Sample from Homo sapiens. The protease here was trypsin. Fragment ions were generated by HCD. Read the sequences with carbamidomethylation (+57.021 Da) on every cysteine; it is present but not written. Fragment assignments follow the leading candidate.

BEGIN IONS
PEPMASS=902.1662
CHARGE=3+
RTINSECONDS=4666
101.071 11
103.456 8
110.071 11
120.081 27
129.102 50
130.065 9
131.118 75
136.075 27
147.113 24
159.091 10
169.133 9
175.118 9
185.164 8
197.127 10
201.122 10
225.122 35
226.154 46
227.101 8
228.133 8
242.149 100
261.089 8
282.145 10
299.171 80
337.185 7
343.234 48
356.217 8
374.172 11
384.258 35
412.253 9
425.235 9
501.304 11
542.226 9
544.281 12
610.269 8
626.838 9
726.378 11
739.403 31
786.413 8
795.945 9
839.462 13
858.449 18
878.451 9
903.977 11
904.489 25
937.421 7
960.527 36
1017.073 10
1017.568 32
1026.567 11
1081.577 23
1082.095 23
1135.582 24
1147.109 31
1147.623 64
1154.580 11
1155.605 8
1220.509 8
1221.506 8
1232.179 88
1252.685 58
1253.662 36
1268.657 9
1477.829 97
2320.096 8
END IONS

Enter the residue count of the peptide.
Peptide length = 25 residues.

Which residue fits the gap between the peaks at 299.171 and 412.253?
Subtraction gives 113.082, which matches the residue mass of leucine or isoleucine (L/I) (113.084).

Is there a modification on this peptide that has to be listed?
No, nothing to report.

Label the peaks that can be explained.
147.11: y(1) | 343.23: y(3) | 501.30: y(5) | 1026.57: y(10) | 1155.61: y(11) | 1252.69: y(12) | 626.84: y(12)++ | 1477.83: y(14) | 739.40: y(14)++ | 795.95: y(15)++ | 839.46: y(16)++ | 903.98: y(17)++ | 960.53: y(18)++ | 1017.07: y(19)++ | 1081.58: y(20)++ | 1147.11: y(21)++ | 1232.18: y(23)++ | 242.15: b(2) | 299.17: b(3) | 412.25: b(4) | 129.10: y(1)-H2O | 225.12: b(2)-NH3 | 282.15: b(3)-NH3 | 384.26: a(4) | 169.13: internal PV-CO | 197.13: internal PV | 201.12: internal SI | 226.15: internal PK | 227.10: internal PE | 261.09: internal ME | 356.22: internal ELI | 374.17: internal IME | 101.07: imm Q

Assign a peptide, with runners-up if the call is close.
LQGIMELIESIPKPEPVTEVSAPVK (prob. 99%)

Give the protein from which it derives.
Intermembrane lipid transfer protein VPS13A (VPS13A, Q96RL7), residues 782 to 806.

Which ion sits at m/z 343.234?
The peak at m/z 343.234 comes from y(3), that is, the last 3 residues (PVK), charge 1+.